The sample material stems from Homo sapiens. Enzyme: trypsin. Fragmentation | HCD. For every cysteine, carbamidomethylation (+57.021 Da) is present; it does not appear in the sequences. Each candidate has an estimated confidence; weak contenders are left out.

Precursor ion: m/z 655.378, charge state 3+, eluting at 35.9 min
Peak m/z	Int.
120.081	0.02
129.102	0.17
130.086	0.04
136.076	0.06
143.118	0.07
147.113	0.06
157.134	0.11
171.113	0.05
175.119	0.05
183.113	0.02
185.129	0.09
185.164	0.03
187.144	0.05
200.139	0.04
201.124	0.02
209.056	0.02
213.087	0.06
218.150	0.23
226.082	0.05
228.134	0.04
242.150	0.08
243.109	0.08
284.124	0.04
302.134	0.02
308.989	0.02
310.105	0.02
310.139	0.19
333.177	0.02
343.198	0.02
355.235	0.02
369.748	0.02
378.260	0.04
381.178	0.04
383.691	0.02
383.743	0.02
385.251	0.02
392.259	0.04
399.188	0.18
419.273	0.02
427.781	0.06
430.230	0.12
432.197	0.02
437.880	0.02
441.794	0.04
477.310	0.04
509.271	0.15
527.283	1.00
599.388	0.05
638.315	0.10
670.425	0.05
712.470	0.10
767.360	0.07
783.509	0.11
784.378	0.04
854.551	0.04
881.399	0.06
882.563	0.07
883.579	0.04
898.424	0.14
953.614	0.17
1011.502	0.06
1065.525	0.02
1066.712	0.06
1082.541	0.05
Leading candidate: KKTLQLAVAINQEPPDAK
Assignment confidence: firm, 99%
Mods: none
Matched intensity: 78%
From protein: Dedicator of cytokinesis protein 8 (DOCK8, Q8NF50)
Residues: 1954-1971
Protein's organism: Homo sapiens
Precursor neutral mass: 1963.112 Da
Identified fragments: 129.102 b2++ | 130.086 y1-NH3+ | 147.113 y1+ | 157.134 int. LA-CO | 171.113 b3-NH3++ | 185.129 int. LA | 200.139 y2-H2O+ | 201.124 y2-NH3+ | 213.087 int. PD | 218.150 y2+ | 228.134 int. IN | 242.150 int. LQ | 243.109 int. NQ | 284.124 int. PDA | 310.139 int. PPD | 333.177 y3+ | 343.198 int. TLQ | 355.235 int. LQL | 381.178 int. PPDA | 383.691 y7-H2O++ | 383.743 b7-NH3++ | 392.259 b7++ | 430.230 y4+ | 441.794 b8++ | 477.310 b9++ | 509.271 y5-H2O+ | 527.283 y5+ | 599.388 b5+ | 638.315 y6-H2O+ | 712.470 b6+ | 767.360 y7-NH3+ | 783.509 b7+ | 784.378 y7+ | 881.399 y8-NH3+ | 898.424 y8+ | 953.614 b9+ | 1011.502 y9+ | 1065.525 y10-NH3+ | 1082.541 y10+